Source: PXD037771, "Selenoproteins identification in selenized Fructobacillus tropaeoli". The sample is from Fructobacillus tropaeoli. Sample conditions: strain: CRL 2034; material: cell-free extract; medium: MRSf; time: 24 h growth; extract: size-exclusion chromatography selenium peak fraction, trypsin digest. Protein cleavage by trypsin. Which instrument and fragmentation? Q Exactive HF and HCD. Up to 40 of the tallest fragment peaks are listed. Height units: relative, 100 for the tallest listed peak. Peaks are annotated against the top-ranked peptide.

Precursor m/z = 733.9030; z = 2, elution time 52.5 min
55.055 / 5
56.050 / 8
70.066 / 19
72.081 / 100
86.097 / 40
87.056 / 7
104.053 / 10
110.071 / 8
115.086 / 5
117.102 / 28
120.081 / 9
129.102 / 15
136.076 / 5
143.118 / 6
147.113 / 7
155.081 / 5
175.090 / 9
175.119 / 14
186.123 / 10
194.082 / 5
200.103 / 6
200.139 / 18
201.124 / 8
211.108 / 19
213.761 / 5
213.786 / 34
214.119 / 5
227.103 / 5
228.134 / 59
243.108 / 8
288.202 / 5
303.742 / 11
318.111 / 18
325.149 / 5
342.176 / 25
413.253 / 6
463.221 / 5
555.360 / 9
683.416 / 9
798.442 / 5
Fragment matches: 70.066 = immonium P, 72.081 = immonium V, 86.097 = immonium L/I, 87.056 = immonium N, 155.081 = int(GP), 175.119 = y1, 186.123 = int(NV-CO), 200.139 = a2, 211.108 = b2-NH3, 214.119 = int(NV), 228.134 = b2, 243.108 = int(QN), 288.202 = y2, 325.149 = b3-NH3, 342.176 = b3, 555.360 = y5, 683.416 = y6, 798.442 = y7
Sequence: VQNVDLDQGPILR
Confidence in the match: confident
Intensity explained: 63%
Protein: Contains bPH2 (Bacterial pleckstrin homology) domain (YdbS) (R53137_KAKDMLNK_00071, A0ABM9MLL3)
Taxon: Fructobacillus tropaeoli